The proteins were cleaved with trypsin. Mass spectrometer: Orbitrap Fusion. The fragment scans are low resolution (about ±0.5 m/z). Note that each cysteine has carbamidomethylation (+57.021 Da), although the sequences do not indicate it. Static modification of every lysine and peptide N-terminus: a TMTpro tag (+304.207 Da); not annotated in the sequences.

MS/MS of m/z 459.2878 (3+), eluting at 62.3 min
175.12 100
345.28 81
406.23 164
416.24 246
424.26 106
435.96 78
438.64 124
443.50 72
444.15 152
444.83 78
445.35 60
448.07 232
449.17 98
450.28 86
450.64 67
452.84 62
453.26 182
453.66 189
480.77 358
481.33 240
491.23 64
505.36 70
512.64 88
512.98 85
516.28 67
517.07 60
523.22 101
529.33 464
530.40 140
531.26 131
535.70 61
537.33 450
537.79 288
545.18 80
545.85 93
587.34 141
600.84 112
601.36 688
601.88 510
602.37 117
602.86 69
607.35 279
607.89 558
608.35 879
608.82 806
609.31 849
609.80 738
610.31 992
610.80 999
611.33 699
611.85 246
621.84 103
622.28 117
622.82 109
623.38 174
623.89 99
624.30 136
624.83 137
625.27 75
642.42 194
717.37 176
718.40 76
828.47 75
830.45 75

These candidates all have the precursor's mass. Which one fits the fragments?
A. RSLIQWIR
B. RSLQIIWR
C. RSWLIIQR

C.

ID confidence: almost certain
Peak annotations: 175.12 (y1), 416.24 (y3), 424.26 (b4 2+), 453.66 (prec-H2O 3+), 480.77 (b5 2+), 529.33 (y4), 530.40 (y4 iso1), 537.33 (b6 2+), 601.36 (b7 2+), 642.42 (y5), 717.37 (b3-NH3), 718.40 (b3-NH3 iso1), 828.47 (y6), 830.45 (b4-NH3)